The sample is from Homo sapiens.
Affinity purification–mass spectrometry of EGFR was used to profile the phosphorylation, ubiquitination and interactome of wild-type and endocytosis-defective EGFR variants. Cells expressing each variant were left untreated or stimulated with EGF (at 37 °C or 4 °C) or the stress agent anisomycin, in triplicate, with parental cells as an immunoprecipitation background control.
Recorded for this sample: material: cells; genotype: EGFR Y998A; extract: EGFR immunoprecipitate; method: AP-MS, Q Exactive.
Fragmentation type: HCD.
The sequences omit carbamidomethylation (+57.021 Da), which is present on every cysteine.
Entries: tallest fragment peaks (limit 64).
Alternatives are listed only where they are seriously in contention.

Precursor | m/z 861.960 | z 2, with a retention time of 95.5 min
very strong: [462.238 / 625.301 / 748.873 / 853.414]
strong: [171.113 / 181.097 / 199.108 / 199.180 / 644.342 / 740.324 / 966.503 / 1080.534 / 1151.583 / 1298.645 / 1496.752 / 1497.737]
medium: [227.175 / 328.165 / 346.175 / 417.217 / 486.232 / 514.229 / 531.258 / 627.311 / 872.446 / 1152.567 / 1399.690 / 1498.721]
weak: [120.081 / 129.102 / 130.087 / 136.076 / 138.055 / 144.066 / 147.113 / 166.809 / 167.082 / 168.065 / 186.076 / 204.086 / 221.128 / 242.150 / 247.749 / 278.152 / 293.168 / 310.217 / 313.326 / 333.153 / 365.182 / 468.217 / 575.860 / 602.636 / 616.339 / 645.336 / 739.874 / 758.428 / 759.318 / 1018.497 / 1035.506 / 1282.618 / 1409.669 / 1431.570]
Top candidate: IIPTFANLIDYPSMK
Chance of being right: 99%
Modifications: none
Molecular formula: C81H127N17O22S
Matched intensity: 74%
Backbone bonds with an ion: 13 of 14
Protein match: SCY1-like protein 2 (SCYL2, Q6P3W7)
Location: 471-485
Taxon: Homo sapiens
Precursor neutral mass: 1721.905 Da
Order taken from the database: none
Identified fragments: [(462.24, "y4"), (748.87, "y13++"), (625.30, "y5"), (853.41, "y7"), (740.32, "y6"), (1496.75, "y13"), (1298.65, "y11"), (199.18, "a2"), (1151.58, "y10"), (1080.53, "y9"), (199.11, "int. PT"), (171.11, "int. PT-CO"), (181.10, "int. PT-H2O"), (966.50, "y8"), (644.34, "int. PTFANL"), (328.17, "int. PTF-H2O"), (1399.69, "y12"), (346.18, "int. PTF"), (531.26, "int. PTFAN"), (227.18, "b2"), (120.08, "imm(F)"), (136.08, "imm(Y)"), (147.11, "y1"), (278.15, "y2"), (739.87, "y13-H2O++"), (333.15, "int. FAN"), (365.18, "y3"), (129.10, "y1-H2O"), (130.09, "y1-NH3")]